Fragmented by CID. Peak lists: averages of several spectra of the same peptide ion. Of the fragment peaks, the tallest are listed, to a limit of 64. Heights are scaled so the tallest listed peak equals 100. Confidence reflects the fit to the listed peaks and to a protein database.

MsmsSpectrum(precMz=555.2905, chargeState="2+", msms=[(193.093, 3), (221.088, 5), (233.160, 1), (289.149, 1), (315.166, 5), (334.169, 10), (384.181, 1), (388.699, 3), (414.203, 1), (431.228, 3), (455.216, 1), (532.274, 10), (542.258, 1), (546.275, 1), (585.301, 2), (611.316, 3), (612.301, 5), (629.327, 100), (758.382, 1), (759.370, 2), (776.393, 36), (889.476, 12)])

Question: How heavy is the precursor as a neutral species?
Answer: It comes to 1108.566 Da, via (m/z − 1.00728) × 2.

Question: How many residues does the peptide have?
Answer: Its length is 10 residues.

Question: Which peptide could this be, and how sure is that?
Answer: GYLFPTNAAR
Assignment confidence: almost certain, 99%

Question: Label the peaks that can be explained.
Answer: 431.23 is y_4+, 532.27 is y_5+, 629.33 is y_6+, 315.17 is y_6++, 776.39 is y_7+, 388.70 is y_7++, 889.48 is y_8+, 221.09 is b_2+, 334.17 is b_3+, 414.20 is y_4-NH3+, 611.32 is y_6-H2O+, 612.30 is y_6-NH3+, 758.38 is y_7-H2O+, 759.37 is y_7-NH3+, 193.09 is a_2+, 546.28 is precursor-H2O++, 384.18 is int(PTNA), 455.22 is int(PTNAA)

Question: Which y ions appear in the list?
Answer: y4, y5, y6, y7 and y8.

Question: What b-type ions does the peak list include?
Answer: b2 and b3.

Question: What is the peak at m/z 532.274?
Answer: That's y_5+ at m/z 532.274, in other words the last 5 residues (TNAAR), charge 1+.